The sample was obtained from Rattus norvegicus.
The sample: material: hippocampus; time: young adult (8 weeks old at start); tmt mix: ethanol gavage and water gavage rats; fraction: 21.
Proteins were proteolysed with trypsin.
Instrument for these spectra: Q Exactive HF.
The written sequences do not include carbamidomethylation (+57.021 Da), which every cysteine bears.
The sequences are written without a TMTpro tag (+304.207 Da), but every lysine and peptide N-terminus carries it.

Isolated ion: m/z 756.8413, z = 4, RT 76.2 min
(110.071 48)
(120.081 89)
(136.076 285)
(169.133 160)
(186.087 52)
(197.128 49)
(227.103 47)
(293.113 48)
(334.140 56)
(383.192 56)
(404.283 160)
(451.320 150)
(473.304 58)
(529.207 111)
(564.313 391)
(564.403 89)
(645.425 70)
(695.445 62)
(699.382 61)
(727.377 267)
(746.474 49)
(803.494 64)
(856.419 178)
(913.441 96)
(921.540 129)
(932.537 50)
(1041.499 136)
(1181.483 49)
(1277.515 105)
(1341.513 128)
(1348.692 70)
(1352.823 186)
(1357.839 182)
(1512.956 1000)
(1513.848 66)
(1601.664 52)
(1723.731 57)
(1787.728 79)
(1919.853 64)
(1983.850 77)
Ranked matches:
1) VCYEGQPVGEFICCLQNHPEHM[Oxidation] - 0.95
PTMs: oxidation on M22
Elemental formula: C123[13C]7H195N33[15N]2O40S4
Mass error: +0.1 ppm
Share of listed intensity explained: 57%
Bond coverage: 11 of 21
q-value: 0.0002
From protein: Glycerol-3-phosphate dehydrogenase [NAD(+)], cytoplasmic (Gpd1, O35077)
Location: 328-349
Observed mass: 3023.336 Da
Residues whose order the peaks leave open: P7-V8, G9-E10, F11-I12, C14-H18, P19-M22
Peak annotations: 564.313 [b2] | 136.076 [immonium Y] | 727.377 [b3] | 856.419 [b4] | 169.133 [internal PV-CO] | 404.283 [b1] | 1041.499 [b6] | 1341.513 [y10] | 529.207 [y4] | 1277.515 [y10-CH4SO] | 913.441 [b5] | 120.081 [immonium F] | 1787.728 [y14] | 1983.850 [y16] | 1919.853 [y16-CH4SO] | 699.382 [a3] | 1723.731 [y14-CH4SO] | 383.192 [internal PVGE] | 334.140 [internal GEF] | 186.087 [internal GQ] | 1601.664 [y12] | 1181.483 [y9] | 197.128 [internal PV] | 110.071 [immonium H] | 293.113 [internal YE] | 227.103 [internal PE]